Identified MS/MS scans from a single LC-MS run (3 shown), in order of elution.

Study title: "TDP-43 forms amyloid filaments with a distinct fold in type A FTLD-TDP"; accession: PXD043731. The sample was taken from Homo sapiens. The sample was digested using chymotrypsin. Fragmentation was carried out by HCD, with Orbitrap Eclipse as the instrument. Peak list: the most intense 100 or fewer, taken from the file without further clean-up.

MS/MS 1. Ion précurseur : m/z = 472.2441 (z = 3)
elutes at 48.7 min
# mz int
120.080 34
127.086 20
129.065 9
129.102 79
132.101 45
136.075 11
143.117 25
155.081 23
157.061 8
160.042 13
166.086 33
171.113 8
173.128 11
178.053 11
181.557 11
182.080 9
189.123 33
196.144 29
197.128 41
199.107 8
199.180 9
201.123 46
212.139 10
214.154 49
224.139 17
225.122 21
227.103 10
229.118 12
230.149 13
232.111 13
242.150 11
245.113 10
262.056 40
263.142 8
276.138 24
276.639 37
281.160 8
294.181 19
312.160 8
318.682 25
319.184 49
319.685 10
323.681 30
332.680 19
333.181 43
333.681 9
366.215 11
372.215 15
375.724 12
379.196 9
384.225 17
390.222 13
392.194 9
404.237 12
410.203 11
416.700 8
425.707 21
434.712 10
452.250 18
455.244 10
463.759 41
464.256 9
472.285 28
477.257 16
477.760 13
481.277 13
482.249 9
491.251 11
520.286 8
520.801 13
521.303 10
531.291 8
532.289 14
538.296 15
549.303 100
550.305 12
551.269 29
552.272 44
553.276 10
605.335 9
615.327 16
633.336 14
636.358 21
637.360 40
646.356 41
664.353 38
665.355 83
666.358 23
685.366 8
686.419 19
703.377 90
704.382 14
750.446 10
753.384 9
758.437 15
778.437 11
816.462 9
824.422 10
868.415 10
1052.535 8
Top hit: DLKEHASSLASSGL
Confidence in the match: 0.90
Competing matches: none in contention
Modifications: none
Backbone bonds with an ion: 7 of 13
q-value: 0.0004
Protein match: ELKS/Rab6-interacting/CAST family member 1 (ERC1, Q8IUD2)
Peak labels: y1 (132.10), y2 (189.12), b2 (229.12), b5++ (312.16), b8 (868.42), b8++ (434.71), b9++ (491.25), b10 (1052.54), y2-H2O (171.11), b8-H2O++ (425.71), b9-H2O++ (482.25), a2 (201.12)
Apparently also in the isolation window: QLGPPGTKF (2+), giving y1 (166.09), b2 (242.15), y2 (294.18), y4 (452.25), y5 (549.30), y6 (646.36), y7 (703.38), y8 (816.46)

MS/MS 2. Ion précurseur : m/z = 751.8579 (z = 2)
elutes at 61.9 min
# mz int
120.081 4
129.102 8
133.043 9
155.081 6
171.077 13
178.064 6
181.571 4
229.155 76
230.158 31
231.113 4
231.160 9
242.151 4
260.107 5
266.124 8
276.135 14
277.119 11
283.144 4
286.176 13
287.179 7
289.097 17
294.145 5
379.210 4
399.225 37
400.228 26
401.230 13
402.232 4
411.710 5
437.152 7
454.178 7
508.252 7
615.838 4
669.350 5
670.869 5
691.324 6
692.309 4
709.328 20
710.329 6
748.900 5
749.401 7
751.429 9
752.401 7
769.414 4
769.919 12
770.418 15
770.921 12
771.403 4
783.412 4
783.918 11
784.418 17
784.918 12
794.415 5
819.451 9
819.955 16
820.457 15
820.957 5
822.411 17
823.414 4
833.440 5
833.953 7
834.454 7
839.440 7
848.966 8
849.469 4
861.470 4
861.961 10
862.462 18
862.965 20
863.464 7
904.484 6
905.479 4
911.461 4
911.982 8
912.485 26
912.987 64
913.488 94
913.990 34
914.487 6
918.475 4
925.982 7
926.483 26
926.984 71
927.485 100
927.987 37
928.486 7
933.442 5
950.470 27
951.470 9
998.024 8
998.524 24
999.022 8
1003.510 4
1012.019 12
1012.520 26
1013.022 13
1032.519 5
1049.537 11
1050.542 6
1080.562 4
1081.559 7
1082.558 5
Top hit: HQLESNLQVC(cam)QF
Confidence in the match: 0.90
Competing matches: none in contention
Modifications: carbamidomethylation on C10
Backbone bonds with an ion: 8 of 11
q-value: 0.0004
Protein match: WASH complex subunit 5 (WASHC5, Q12768)
Peak labels: y2 (294.15), y3 (454.18), b2 (266.12), b3 (379.21), b4 (508.25), b6 (709.33), b7 (822.41), b7++ (411.71), b8 (950.47), b9 (1049.54), y2-H2O (276.14), y2-NH3 (277.12), y3-NH3 (437.15), b6-H2O (691.32), b8-NH3 (933.44), b9-NH3 (1032.52), a7 (794.42), immonium F (120.08), immonium C(cam) (133.04), b6 iso1 (710.33), b7 iso1 (823.41), b8 iso1 (951.47), b9 iso1 (1050.54)

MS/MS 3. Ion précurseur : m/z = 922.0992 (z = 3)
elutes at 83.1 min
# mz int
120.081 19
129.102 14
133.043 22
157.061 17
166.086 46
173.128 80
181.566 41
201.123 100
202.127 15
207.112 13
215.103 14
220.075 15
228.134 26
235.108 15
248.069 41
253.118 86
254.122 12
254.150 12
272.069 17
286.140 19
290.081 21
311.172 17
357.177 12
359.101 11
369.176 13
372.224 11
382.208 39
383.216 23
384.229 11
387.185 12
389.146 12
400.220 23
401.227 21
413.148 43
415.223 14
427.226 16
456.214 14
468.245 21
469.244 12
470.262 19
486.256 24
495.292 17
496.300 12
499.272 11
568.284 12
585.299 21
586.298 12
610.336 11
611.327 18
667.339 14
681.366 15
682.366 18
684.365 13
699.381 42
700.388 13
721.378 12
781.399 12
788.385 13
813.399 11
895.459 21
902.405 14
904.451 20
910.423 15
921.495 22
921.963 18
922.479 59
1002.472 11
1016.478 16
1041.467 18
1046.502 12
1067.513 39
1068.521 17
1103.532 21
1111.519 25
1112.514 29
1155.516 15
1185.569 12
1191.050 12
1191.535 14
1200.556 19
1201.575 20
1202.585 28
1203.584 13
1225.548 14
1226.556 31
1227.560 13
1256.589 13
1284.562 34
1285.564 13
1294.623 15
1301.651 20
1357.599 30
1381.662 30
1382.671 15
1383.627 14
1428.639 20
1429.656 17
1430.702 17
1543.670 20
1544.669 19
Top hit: TSLEVHNEMNEVSGGIGDTRNSAISF
Confidence in the match: 0.99
Competing matches: none in contention
Modifications: none
Backbone bonds with an ion: 12 of 25
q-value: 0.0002
Protein match: Gamma-aminobutyric acid receptor subunit beta-3 (GABRB3, P28472)
Peak labels: y1 (166.09), y2 (253.12), y8 (895.46), y10 (1067.51), y13 (1294.62), y14 (1381.66), b6 (667.34), b7 (781.40), b8 (910.42), b9 (1041.47), b10 (1155.52), b11 (1284.56), b12 (1383.63), b24++ (1256.59), y2-H2O (235.11), b21-NH3++ (1112.51), b23-H2O++ (1191.05), b23-NH3++ (1191.54), internal-GGI (228.13), internal-IGD (286.14), internal-IGDT (387.19), immonium F (120.08), y2 iso1 (254.12), y10 iso1 (1068.52), b11 iso1 (1285.56), y14 iso1 (1382.67)